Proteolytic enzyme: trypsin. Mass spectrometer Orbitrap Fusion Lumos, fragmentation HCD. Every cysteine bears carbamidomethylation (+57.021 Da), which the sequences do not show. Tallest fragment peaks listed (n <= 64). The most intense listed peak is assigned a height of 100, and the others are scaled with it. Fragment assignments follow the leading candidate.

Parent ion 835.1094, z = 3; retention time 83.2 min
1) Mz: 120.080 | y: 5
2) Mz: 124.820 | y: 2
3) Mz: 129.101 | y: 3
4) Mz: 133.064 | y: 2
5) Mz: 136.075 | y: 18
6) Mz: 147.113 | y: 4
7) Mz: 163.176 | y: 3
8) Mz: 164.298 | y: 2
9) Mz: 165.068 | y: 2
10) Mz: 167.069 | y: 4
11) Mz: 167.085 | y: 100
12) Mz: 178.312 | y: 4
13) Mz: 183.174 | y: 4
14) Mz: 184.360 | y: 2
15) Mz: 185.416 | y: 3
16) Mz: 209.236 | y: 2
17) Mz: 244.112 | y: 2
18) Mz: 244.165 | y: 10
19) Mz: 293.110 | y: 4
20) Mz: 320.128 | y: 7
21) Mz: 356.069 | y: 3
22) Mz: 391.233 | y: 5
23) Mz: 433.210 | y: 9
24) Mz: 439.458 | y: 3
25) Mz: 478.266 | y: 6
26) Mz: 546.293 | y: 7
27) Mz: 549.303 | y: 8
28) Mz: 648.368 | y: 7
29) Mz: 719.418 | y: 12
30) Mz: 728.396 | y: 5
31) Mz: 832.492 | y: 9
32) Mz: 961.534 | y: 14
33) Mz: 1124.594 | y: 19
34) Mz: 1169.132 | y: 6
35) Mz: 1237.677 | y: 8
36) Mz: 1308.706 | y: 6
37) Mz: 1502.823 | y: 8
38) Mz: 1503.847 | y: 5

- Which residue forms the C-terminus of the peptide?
  K, that is, lysine.

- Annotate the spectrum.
  147.11 = y1; 244.17 = y2; 391.23 = y3; 478.27 = y4; 549.30 = y5; 648.37 = y6; 832.49 = y8; 961.53 = y9; 1124.59 = y10; 1237.68 = y11; 1308.71 = y12; 320.13 = b3; 433.21 = b4; 546.29 = b5; 129.10 = y1-H2O; 728.40 = b7-H2O; 293.11 = YE internal; 120.08 = immonium F; 136.08 = immonium Y

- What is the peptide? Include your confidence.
  ATM(ox)ILTVGGTAYAIYELAVASFPK
Estimated probability: 99%